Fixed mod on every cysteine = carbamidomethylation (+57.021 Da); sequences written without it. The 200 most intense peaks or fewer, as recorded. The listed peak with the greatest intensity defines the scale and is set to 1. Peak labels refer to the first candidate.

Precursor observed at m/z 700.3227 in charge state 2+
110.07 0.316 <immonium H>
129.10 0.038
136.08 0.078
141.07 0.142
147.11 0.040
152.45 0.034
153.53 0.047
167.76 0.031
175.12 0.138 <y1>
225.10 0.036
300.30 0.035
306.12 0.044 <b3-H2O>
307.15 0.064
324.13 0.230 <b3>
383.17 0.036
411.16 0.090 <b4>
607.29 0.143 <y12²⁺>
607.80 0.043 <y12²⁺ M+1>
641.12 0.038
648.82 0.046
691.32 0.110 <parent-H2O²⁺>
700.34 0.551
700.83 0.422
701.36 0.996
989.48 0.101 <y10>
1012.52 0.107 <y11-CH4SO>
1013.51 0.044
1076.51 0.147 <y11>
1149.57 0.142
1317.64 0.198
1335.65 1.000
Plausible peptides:
- DAHSGM[Oxidation]SGPNAALR	90%
Molecular formula: C55H90N20O21S | Calculated mass: 1398.6310 Da | Intensity explained: 27% | Protein: L-lactate dehydrogenase (lldD, A0AAW6NQL8) | Protein's organism: Enterobacter cloacae | Precursor neutral mass: 1398.631 Da | Stretches of unproven order: D1-A2, G5-L13

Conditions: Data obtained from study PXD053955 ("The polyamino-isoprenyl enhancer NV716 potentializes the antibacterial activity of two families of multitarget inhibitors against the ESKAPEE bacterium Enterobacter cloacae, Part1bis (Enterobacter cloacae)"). Origin (species): Enterobacter cloacae. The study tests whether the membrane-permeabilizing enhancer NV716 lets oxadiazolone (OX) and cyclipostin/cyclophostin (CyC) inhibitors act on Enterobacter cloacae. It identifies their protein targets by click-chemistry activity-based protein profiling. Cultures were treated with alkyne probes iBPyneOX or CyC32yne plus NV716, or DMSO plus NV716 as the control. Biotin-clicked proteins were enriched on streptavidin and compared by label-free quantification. The sample: strain: ATCC 23355; material: cell lysate; extract: streptavidin enrichment of click-labelled proteins. The proteins underwent trypsin digestion. Instrument | Q Exactive Plus. Multiply charged fragments may be listed at their singly charged m/z, since the data were charge-deconvoluted.